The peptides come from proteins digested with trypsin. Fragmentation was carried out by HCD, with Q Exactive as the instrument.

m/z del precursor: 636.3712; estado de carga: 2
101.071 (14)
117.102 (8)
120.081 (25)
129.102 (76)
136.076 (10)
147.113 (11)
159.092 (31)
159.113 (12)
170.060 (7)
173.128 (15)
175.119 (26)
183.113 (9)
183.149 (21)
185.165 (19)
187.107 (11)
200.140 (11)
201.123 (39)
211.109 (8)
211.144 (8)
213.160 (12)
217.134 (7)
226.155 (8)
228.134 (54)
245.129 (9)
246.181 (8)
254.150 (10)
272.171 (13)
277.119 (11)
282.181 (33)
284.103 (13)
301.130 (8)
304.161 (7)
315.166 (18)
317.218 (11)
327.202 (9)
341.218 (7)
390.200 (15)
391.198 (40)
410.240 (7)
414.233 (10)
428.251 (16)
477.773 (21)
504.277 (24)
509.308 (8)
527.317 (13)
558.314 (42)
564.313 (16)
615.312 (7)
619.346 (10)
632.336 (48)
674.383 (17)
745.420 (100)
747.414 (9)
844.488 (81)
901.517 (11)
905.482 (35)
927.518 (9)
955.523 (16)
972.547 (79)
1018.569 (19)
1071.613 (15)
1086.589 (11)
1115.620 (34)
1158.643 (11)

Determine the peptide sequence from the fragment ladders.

For the precursor at m/z 636.3712 in charge state 2+, the neutral mass is 1270.728 Da.

From a start of water plus a proton (19.018), the y ions read from the C-terminal end:
y1 175.119: +156.101 = R
y2 304.161: +129.042 = E
y4 504.277: +200.116 = perhaps L/I + S, or T + V (order unknown)
y5 632.336: +128.059 = Q
y6 745.420: +113.084 = L/I
y7 844.488: +99.068 = V
y8 972.547: +128.059 = Q
y9 1071.613: +99.066 = V
y10 1158.643: +87.030 = S
Last y ion to whole peptide (MH+): 113.09 = L/I

b ladder as read from the N-terminus, with a proton (1.007) as the base:
b2 201.123: +200.116 = perhaps L/I + S, or T + V (order unknown)
b4 428.251: +227.128 = perhaps A + R, or L/I + N, or Q + V (order unknown)
b5 527.317: +99.066 = V

From these steps alone: LSVQVLQ[gap 200.116]ER. Mass does not tell L from I, so L stands for either.

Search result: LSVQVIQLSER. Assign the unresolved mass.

LS weighs 200.116, for the gap of 200.116.
Calculated mass 1270.725 Da; observed 1270.728 Da.

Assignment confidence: 99%
Matched peaks: 175.12: y1, 304.16: y2, 504.28: y4, 632.34: y5, 745.42: y6, 844.49: y7, 972.55: y8, 1071.61: y9, 1158.64: y10, 201.12: b2, 428.25: b4, 527.32: b5, 615.31: y5-NH3, 414.23: y7-NH3²⁺, 955.52: y8-NH3, 477.77: y8-H2O²⁺, 183.11: b2-H2O, 282.18: b3-H2O, 410.24: b4-H2O, 509.31: b5-H2O, 173.13: a2, 159.11: int SV-CO, 185.17: int VI-CO, 187.11: int SV, 200.14: int VQ-CO, 213.16: int VI, 228.13: int VQ, 315.17: int SVQ, 327.20: int VQV, 341.22: int QVI, 101.07: imm Q